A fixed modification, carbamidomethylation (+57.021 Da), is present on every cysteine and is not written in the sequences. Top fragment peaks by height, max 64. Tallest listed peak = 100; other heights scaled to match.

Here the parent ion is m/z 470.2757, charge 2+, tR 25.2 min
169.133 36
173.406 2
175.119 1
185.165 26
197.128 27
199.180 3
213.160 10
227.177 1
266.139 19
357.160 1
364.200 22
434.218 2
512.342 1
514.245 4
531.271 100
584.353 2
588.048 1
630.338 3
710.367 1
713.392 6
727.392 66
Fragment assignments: VP-CO internal 169.133, y1 175.119, a2 185.165, VP internal 197.128, b2 213.160, y4^2+ 266.139, PMQ internal 357.160, y6^2+ 364.200, y3 434.218, y4-NH3 514.245, y4 531.271, y5 630.338, y6-NH3 710.367, y6 727.392
Top hit: LVPVPMQR
Est. probability: 0.99
Molecular formula: C42H74N12O10S | Cleavages seen: 5 of 7 | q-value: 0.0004 | Source protein: cysteine-S-conjugate beta-lyase (patB, A0A0D8FX10) | Residues: 135-142 | Taxon: Ferrimicrobium acidiphilum | Specificity: one end was not made by the enzyme | Residues the ladder does not order: L1-V2, M6-Q7

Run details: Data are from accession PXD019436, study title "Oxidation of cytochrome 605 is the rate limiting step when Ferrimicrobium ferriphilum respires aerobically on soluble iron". The sample under study is from Ferrimicrobium acidiphilum DSM 19497. Experimental condition: strain: DSM 19497; material: cells. Digestion enzyme: trypsin. For these measurements the instrument was Orbitrap Fusion and fragmentation was done by HCD.